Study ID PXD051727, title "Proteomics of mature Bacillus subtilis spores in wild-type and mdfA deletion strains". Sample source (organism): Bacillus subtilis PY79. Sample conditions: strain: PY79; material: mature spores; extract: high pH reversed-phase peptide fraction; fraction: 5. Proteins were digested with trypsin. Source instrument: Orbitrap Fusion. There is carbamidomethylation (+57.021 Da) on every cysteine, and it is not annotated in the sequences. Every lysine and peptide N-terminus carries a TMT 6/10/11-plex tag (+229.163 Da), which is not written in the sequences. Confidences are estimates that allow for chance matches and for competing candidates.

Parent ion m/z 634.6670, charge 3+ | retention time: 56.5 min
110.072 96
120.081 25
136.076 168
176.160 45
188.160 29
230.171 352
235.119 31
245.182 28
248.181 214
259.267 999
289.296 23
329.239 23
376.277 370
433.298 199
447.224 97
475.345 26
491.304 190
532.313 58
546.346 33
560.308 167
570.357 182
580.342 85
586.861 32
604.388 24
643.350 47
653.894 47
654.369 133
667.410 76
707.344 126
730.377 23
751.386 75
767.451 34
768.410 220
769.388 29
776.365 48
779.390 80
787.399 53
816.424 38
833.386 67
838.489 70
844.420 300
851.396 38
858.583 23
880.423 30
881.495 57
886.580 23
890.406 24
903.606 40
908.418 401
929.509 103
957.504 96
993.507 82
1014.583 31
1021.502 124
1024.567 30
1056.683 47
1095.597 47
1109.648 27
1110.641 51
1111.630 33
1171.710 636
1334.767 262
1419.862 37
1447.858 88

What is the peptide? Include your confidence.
1. GCLM(+15.99)SGGLINYDK	secure

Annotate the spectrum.
908.418 -> b7, 376.277 -> y1, 230.171 -> cleaved tag, 844.420 -> b7-CH4SO, 768.410 -> y4, 491.304 -> y2, 136.076 -> imm. Y, 560.308 -> b3, 654.369 -> y3, 707.344 -> b4, 1021.502 -> b8, 447.224 -> b2, 957.504 -> b8-CH4SO, 993.507 -> a8, 751.386 -> y4-NH3, 833.386 -> b6-H2O, 532.313 -> a3, 881.495 -> y5, 787.399 -> b6-CH4SO, 776.365 -> b5-H2O, 851.396 -> b6, 880.423 -> a7, 890.406 -> b7-H2O, 730.377 -> b5-CH4SO

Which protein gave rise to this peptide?
Ribosome biogenesis GTPase A (rbgA, O31743), residues 246 to 258.

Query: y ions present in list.
y1, y2, y3, y4 and y5.

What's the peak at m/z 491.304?
At m/z 491.304: y2, corresponding to the last 2 residues (DK), charge 1+.

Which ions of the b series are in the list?
b2, b3, b4, b6, b7 and b8.